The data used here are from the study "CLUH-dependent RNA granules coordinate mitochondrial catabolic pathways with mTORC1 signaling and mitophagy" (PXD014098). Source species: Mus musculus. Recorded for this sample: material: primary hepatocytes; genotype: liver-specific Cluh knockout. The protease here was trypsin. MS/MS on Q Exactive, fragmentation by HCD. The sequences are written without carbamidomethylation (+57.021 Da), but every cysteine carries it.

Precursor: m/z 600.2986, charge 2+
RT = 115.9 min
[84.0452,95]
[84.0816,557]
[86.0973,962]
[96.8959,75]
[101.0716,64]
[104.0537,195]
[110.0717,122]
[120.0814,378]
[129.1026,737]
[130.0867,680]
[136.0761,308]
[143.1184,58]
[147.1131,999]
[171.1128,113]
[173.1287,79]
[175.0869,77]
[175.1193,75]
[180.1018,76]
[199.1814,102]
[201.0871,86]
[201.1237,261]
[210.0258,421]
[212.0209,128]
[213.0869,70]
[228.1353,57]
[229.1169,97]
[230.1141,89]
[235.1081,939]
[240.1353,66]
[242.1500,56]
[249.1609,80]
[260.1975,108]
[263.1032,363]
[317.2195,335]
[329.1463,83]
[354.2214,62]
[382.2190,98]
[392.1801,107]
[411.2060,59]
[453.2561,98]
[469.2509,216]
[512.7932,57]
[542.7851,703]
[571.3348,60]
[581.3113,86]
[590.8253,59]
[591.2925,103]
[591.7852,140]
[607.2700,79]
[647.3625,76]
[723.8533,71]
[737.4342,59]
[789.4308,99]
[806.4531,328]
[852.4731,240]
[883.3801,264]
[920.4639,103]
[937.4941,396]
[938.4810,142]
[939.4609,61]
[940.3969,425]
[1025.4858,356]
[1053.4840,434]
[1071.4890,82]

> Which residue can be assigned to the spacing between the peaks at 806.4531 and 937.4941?
For a gap of 131.0410, the match is methionine (M), with residue mass 131.0405.

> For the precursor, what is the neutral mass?
In daltons, 1198.583, from (m/z − 1.00728) × 2.

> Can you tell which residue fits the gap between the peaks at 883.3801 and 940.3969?
Observed difference: 57.0168. Matching residue: glycine (G). Residue mass: 57.0215.

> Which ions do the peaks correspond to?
{"147.1131": "y1 +K", "260.1975": "y2 +L", "317.2195": "y3 +G", "806.4531": "y7", "937.4941": "y8 +M", "469.2509": "y8(2+)", "542.7851": "y9(2+) +F", "263.1032": "b2 +DF", "607.2700": "b5 +MGR", "883.3801": "b7 +FE", "940.3969": "b8 +G", "1053.4840": "b9 +L", "129.1026": "y1-18", "130.0867": "y1-17", "789.4308": "y7-17", "920.4639": "y8-17", "235.1081": "a2", "1025.4858": "a9", "591.2925": "p-18(2+)", "591.7852": "p-17(2+)", "143.1184": "internal GL-28", "171.1128": "internal GL", "84.0452": "imm. E-18", "84.0816": "imm. K-17", "86.0973": "imm. L/I", "104.0537": "imm. M", "120.0814": "imm. F"}

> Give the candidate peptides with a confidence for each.
  DFMGRFEGLK, probability 0.99

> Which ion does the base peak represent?
At m/z 147.1131: y1, corresponding to the last residue (K), charge 1+.

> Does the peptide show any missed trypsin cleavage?
Missed cleavages: 1; C-terminal to R5.

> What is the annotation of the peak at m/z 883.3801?
The peak at m/z 883.3801 is b7: the first 7 residues (DFMGRFE), charge 1+.